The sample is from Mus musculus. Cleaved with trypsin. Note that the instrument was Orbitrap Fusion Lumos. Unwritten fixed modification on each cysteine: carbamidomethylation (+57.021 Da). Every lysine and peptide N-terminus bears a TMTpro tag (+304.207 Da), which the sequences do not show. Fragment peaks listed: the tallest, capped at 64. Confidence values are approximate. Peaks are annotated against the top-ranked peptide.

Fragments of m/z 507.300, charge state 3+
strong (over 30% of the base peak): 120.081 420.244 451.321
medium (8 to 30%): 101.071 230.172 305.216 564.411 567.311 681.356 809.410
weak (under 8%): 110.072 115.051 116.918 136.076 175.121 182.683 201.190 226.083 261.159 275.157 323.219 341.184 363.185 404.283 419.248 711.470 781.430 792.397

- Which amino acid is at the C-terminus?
  K, that is, lysine.

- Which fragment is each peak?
  * 451.321 = y1 +K
* 564.411 = y2 +I
* 711.470 = y3 +F
* 420.244 = b1 +D
* 567.311 = b2 +F
* 681.356 = b3 +N
* 809.410 = b4 +Q
* 792.397 = b4-NH3
* 261.159 = internal FI
* 101.071 = Q immonium
* 120.081 = F immonium
* 305.216 = tag ion

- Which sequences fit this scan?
  DFNQFIK, probability 99%

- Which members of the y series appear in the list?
  y1, y2 and y3.

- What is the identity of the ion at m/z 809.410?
  That's b4 at m/z 809.410, in other words the first 4 residues (DFNQ), charge 1+.

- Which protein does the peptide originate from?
  SWI/SNF-related matrix-associated actin-dependent regulator of chromatin subfamily A member 5 (Smarca5, Q91ZW3), residues 848 to 854 (other genes whose proteins hold it: 1).